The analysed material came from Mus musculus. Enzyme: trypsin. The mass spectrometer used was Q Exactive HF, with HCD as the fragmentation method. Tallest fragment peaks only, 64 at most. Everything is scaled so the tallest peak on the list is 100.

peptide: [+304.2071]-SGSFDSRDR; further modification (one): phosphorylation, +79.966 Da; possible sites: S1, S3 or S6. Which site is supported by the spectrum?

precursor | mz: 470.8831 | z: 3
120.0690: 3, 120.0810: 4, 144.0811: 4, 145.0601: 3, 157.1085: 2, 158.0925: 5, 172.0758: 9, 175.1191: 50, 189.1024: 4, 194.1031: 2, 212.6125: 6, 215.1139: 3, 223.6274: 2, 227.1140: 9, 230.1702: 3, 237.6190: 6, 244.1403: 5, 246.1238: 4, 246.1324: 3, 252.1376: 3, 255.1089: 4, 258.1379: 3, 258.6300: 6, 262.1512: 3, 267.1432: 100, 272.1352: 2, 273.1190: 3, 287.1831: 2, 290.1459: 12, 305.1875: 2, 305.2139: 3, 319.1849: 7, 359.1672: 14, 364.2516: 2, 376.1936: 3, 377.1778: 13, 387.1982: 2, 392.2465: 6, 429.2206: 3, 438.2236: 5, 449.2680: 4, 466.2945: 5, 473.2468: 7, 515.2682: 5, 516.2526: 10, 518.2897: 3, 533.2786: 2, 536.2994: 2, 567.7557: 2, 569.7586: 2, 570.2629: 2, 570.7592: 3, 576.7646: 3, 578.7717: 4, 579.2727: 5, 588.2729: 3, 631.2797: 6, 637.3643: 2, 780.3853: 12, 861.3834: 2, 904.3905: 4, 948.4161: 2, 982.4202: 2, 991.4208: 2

The modification is on S3: [+304.2071]-SGS[+79.9663]FDSRDR. Ion(s) b1 at 392.2465 and b2 at 449.2680: match for S3, no match for S1. Putting the modification on S3 matches y4++ at 267.1432 and y4 at 533.2786; putting it on S6 does not.

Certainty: 99%
Peak assignments: 120.0810 immonium F, 157.1085 y1-H2O, 158.0925 y1-NH3, 175.1191 y1, 215.1139 y3-NH3++, 223.6274 y3++, 244.1403 internal-SR, 258.1379 y4-H2O++, 258.6300 y4-NH3++, 267.1432 y4++, 272.1352 y2-H2O, 273.1190 y2-NH3, 290.1459 y2, 305.2139 tag ion, 359.1672 internal-DSR, 364.2516 a1, 392.2465 b1, 429.2206 y3-NH3, 438.2236 prec-H3PO4+++, 449.2680 b2, 515.2682 y4-H2O, 516.2526 y4-NH3, 518.2897 b3-H3PO4, 533.2786 y4, 588.2729 a3, 631.2797 y5-NH3, 780.3853 b5-H3PO4